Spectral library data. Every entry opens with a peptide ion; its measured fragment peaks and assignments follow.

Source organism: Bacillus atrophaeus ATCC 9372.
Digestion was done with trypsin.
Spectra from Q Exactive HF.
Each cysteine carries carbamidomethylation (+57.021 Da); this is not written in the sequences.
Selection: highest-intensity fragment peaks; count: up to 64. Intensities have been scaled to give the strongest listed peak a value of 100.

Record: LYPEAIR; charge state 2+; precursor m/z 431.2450
(585.334,100) y5
(293.171,97) y5++
(136.076,85) Y immonium
(249.159,74) a2
(86.097,52) L/I immonium
(70.066,44) P immonium
(359.239,33) y3
(488.282,30) y4
(459.296,12)
(175.119,12) y1
(131.081,11)
(277.157,9) b2
(199.107,9) PE-CO internal
(227.102,8) PE internal
(159.076,8)
(98.985,7)
(102.055,6) E immonium
(458.298,6)
(113.071,6)
(120.081,6)
(572.387,6)
(298.139,5) PEA internal
(270.107,5)
(568.309,5) y5-NH3
(147.113,4)
(217.082,4)
(249.130,4)
(129.102,4)
(86.103,3)
(208.954,3)
(189.087,3)
(60.045,3)
(260.197,3)
(383.230,3)
(141.066,3)
(288.201,3) y2
(84.081,3)
(83.061,3)
(229.652,3)
(470.271,2) y4-H2O
(284.166,2) y5-H2O++
(312.151,2)
(573.381,2)
(261.155,2)
(400.109,2)
(181.097,2)
(279.223,2)
(411.221,2) PEAI internal
(63.017,2)
(107.908,2)
(77.472,2)
(88.111,2)
(106.086,2)
(244.792,2)
(63.009,2)
(195.785,2)
Reliability: 99%